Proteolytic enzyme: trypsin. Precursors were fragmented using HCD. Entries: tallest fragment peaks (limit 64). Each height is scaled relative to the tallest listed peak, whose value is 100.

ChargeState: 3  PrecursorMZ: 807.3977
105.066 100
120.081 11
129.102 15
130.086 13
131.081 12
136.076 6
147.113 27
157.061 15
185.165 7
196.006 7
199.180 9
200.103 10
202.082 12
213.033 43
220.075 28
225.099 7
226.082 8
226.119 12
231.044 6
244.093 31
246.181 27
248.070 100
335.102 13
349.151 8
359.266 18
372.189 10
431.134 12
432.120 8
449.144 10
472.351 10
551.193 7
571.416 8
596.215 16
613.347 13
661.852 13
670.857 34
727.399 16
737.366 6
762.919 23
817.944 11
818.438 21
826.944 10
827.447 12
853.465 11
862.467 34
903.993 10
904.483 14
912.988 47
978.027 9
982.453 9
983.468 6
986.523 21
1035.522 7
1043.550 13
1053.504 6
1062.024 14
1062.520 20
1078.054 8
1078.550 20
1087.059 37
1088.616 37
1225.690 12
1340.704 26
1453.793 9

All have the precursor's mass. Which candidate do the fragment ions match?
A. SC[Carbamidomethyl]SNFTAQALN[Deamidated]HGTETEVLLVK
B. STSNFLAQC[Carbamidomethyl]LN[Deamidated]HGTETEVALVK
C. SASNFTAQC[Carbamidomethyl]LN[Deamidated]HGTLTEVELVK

It's A: SC[Carbamidomethyl]SNFTAQALN[Deamidated]HGTETEVLLVK.

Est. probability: 99%
Peak identities:
248.070  b2
912.988  y17 2+
1088.616  y10
1087.059  y20 2+
862.467  y16 2+
670.857  y12 2+
220.075  a2
246.181  y2
147.113  y1
1340.704  y12
762.919  y14 2+
986.523  y18 2+
818.438  y15-NH3 2+
1078.550  y20-NH3 2+
359.266  y3
596.215  b5
727.399  y13 2+
129.102  y1-H2O
904.483  y17-NH3 2+
661.852  y12-H2O 2+
1043.550  y19 2+
335.102  b3
130.086  y1-NH3
613.347  y11 2+
202.082  SN internal
827.447  y15 2+ 13C
431.134  b4-H2O
1225.690  y11
120.081  imm F
853.465  y16-H2O 2+
817.944  y15-H2O 2+
472.351  y4
449.144  b4
826.944  y15 2+
372.189  TAQA internal
903.993  y17-H2O 2+
200.103  AQ internal
1453.793  y13
432.120  b4-NH3
571.416  y5
349.151  SNF internal
1078.054  y20-H2O 2+